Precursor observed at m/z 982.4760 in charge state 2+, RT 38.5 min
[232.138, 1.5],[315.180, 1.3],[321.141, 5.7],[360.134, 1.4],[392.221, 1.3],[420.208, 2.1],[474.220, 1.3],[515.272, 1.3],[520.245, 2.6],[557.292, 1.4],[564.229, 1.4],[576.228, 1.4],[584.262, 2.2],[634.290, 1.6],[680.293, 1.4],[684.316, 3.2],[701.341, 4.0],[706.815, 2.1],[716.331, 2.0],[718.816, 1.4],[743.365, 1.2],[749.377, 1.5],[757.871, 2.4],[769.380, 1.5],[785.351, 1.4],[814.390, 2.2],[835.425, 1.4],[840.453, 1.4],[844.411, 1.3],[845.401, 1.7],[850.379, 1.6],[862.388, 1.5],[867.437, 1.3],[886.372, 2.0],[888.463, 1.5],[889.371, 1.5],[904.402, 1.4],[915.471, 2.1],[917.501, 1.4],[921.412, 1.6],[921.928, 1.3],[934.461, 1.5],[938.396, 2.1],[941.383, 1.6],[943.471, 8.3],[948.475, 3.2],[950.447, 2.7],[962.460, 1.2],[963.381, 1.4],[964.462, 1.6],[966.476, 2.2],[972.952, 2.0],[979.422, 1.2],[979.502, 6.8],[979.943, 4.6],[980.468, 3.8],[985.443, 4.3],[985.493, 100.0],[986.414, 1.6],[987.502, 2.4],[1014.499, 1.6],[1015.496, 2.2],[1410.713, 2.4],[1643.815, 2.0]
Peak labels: 321.141 [y3 +QSS], 420.208 [y4 +V], 749.377 [y7 +SEL], 950.447 [y9 +SN], 867.437 [y16++], 360.134 [b3 +TEE], 844.411 [b7], 943.471 [b8 +V], 1014.499 [b9 +A], 716.331 [b13++], 1643.815 [b15 +LV], 845.401 [y8-H2O]
ID: TEELNKEVASNSELVQSS (confidence 90%)
Calculated monoisotopic mass: 1962.9382 Da; Mass error: -0.4 ppm; Matched intensity: 14%; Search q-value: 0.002; Termini: one end was not made by the enzyme; Order not fixed by the main ion series: T1-E2, L4-E7, S10-N11, S12-E13, Q16-S18

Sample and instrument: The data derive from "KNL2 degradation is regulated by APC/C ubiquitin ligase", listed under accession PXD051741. organism=Arabidopsis thaliana. Conditions of this sample: extract: IgG bead affinity purification, in-gel tryptic digest. Digest: trypsin. What were the spectra measured on? maXis.